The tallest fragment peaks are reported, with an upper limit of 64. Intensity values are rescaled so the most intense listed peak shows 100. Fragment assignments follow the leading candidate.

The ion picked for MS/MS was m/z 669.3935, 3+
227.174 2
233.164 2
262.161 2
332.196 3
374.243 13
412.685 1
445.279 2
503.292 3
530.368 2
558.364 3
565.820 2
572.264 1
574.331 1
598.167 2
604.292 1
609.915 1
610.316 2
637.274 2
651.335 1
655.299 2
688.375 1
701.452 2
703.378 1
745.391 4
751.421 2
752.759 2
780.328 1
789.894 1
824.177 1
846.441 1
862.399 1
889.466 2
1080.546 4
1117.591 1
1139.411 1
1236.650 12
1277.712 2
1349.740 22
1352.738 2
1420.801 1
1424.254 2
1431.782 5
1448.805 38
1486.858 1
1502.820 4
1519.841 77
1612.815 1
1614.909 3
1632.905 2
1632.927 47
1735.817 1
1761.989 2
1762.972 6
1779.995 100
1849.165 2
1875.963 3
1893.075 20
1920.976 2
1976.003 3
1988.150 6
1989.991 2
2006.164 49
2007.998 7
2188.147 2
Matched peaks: 227.174 is b2; 332.196 is int FLA; 374.243 is b3; 445.279 is int LFLA; 503.292 is y5; 530.368 is a5; 558.364 is b5; 574.331 is y6; 610.316 is y12-17(2+); 688.375 is y7; 745.391 is y8; 751.421 is y15-18(2+); 846.441 is y9; 1080.546 is y11; 1236.650 is y12; 1349.740 is y13; 1431.782 is y14-17; 1448.805 is y14; 1486.858 is b14-17; 1502.820 is y15-17; 1519.841 is y15; 1614.909 is y16-18; 1632.927 is y16; 1761.989 is y17-18; 1762.972 is y17-17; 1779.995 is y17; 1893.075 is y18; 2006.164 is precursor
Match: LLFLAVLRPHTGNAVTAGR, probability 99%
Calculated monoisotopic mass: 2005.1585 Da
Precursor mass error: +0.1 ppm
Backbone bonds with an ion: 13 of 18
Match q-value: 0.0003
From protein: Glycosyltransferase 1 domain-containing protein 1 (Glt1d1, A4FUP9)
Order taken from the database: P9-H10, V15-R19

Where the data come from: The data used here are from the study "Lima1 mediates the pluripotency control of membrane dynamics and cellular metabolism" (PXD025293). Species sampled: Mus musculus. The study examines the role of Lima1 in mouse embryos and pluripotent stem cells, including its control by the naive pluripotency circuit and its function in membrane blebbing and mitochondrial energetics. This proteomics dataset identifies potential Lima1 interactors by proximity-dependent biotinylation followed by enrichment of biotinylated peptides. Sample conditions: treatment: proximity-dependent biotinylation of Lima1 interactors; extract: anti-biotin antibody enrichment of biotinylated peptides. Protein cleavage by trypsin. Instrument | timsTOF Pro. Charge deconvolution was applied to those fragments whose charge was readable.